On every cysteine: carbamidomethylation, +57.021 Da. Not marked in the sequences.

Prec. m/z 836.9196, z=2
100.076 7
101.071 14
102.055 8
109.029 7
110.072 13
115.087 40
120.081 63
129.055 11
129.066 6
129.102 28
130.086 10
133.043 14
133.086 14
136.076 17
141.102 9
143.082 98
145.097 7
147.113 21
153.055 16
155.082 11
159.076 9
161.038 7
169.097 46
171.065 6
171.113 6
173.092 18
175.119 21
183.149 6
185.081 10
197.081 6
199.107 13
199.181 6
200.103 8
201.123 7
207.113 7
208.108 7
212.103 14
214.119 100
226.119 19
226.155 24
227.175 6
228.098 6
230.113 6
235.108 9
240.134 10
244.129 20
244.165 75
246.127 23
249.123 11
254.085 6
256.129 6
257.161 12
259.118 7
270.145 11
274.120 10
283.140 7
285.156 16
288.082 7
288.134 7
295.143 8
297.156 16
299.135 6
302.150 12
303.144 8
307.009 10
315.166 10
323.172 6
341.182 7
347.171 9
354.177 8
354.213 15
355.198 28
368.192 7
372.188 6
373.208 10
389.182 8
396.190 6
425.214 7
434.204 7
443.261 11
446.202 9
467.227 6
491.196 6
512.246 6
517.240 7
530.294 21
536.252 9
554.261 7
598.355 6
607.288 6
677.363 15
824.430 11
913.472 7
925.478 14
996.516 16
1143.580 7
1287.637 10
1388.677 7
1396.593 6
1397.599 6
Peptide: AAAATGSFATFFSAQPK
Assignment confidence: 0.99
Mods: none
Cleavages seen: 13 of 16
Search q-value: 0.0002
From protein: Serpin family A member 4 (Serpina4, A0ABK0LIE8)
Position in protein: 404-420
Taxon: Rattus norvegicus
Precursor neutral mass: 1671.825 Da
Order not fixed by the main ion series: G6-S7, A14-Q15
Peak labels: 147.11 y1 | 244.17 y2 | 443.26 y4 | 530.29 y5 | 677.36 y6 | 824.43 y7 | 925.48 y8 | 996.52 y9 | 1143.58 y10 | 1287.64 y12 | 1388.68 y13 | 143.08 b2 | 214.12 b3 | 285.16 b4 | 129.10 y1-H2O | 130.09 y1-NH3 | 226.16 y2-H2O | 354.21 y3-H2O | 355.20 y3-NH3 | 368.19 b5-H2O | 425.21 b6-H2O | 512.25 b7-H2O | 115.09 a2 | 257.16 a4 | 145.10 AT-CO internal | 155.08 AT-H2O internal | 159.08 TG internal | 173.09 AT internal | 200.10 AQ internal | 207.11 SF-CO internal | 212.10 ATG-H2O internal | 226.12 QP internal | 230.11 ATG internal | 235.11 SF internal | 244.13 AAT internal | 249.12 TF internal | 295.14 FF internal | 297.16 AQP internal | 315.17 AAAT internal | 396.19 TFF internal | 434.20 FSAQ internal | 467.23 FATF internal | 101.07 Imm-Q | 120.08 Imm-F

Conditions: The sample under study is from Rattus norvegicus. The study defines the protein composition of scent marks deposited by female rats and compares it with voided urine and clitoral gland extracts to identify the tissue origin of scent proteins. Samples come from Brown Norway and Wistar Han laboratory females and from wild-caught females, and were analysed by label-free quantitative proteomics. Conditions of this sample: method: nanoLC-MS/MS, data-dependent acquisition, label-free. Digestion: trypsin.